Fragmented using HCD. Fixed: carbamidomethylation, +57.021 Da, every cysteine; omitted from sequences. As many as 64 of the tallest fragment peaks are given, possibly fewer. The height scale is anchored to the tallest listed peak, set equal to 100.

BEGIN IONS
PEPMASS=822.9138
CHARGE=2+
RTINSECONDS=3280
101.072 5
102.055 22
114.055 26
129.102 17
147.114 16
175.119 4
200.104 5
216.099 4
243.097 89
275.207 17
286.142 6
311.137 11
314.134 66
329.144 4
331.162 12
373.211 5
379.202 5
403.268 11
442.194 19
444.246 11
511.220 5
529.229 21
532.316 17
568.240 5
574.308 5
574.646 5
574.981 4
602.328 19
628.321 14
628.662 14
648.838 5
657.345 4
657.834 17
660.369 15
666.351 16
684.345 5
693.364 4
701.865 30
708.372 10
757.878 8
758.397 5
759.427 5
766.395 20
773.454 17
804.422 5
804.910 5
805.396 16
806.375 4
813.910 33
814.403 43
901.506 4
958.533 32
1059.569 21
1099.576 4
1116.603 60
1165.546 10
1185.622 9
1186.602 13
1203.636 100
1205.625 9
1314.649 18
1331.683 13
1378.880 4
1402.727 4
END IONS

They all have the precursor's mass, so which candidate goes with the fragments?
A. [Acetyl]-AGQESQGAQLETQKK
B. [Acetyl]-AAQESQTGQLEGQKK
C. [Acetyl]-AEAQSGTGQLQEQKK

C fits best. The number of matched b and y ions is 5 for A, 11 for B and 22 for C.

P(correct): 0.99
Annotation: 101.072 -> immonium Q | 102.055 -> immonium E | 114.055 -> b1 | 129.102 -> y1-H2O | 147.114 -> y1 | 200.104 -> internal AQ | 216.099 -> internal QS | 243.097 -> b2 | 275.207 -> y2 | 286.142 -> a3 | 311.137 -> internal EAQ-H2O | 314.134 -> b3 | 329.144 -> internal EAQ | 403.268 -> y3 | 442.194 -> b4 | 511.220 -> b5-H2O | 529.229 -> b5 | 532.316 -> y4 | 568.240 -> b6-H2O | 602.328 -> y11 2+ | 657.345 -> y12-H2O 2+ | 657.834 -> y12-NH3 2+ | 660.369 -> y5 | 666.351 -> y12 2+ | 693.364 -> y13-NH3 2+ | 701.865 -> y13 2+ | 757.878 -> y14-NH3 2+ | 766.395 -> y14 2+ | 773.454 -> y6 | 813.910 -> precursor-H2O 2+ | 814.403 -> precursor-NH3 2+ | 901.506 -> y7 | 958.533 -> y8 | 1059.569 -> y9 | 1099.576 -> y10-NH3 | 1116.603 -> y10 | 1185.622 -> y11-H2O | 1186.602 -> y11-NH3 | 1203.636 -> y11 | 1314.649 -> y12-NH3 | 1331.683 -> y12 | 1402.727 -> y13